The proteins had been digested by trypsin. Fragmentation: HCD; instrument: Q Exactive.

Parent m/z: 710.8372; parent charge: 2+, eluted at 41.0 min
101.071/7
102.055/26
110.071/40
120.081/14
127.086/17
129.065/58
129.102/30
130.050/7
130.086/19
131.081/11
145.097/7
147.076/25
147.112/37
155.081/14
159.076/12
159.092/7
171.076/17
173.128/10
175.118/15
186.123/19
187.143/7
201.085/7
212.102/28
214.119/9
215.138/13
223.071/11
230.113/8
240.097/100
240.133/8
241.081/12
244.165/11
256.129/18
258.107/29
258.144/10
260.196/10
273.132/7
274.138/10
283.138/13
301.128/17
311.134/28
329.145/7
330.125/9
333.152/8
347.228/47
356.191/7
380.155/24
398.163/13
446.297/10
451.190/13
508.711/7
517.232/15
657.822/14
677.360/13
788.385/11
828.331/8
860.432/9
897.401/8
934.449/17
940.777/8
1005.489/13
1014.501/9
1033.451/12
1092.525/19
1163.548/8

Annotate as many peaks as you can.
- 147.11: y1
- 260.20: y2
- 347.23: y3
- 446.30: y4
- 677.36: y6
- 934.45: y8
- 1005.49: y9
- 1092.53: y10
- 1163.55: y11
- 258.11: b2
- 329.15: b3
- 129.10: y1-H2O
- 130.09: y1-NH3
- 788.39: y7-NH3
- 240.10: b2-H2O
- 241.08: b2-NH3
- 311.13: b3-H2O
- 398.16: b4-H2O
- 102.06: a1
- 230.11: a2
- 240.13: internal-AVS-H2O
- 258.14: internal-AVS
- 101.07: imm. Q

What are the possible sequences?
EQASAEQC[Carbamidomethyl]AVSLK (confidence 99%)

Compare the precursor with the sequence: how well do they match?
The error is -4.6 ppm, given a calculated m/z of 710.8405.

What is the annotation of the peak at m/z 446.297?
Peak m/z 446.297 -> y4: the last 4 residues (VSLK), charge 1+.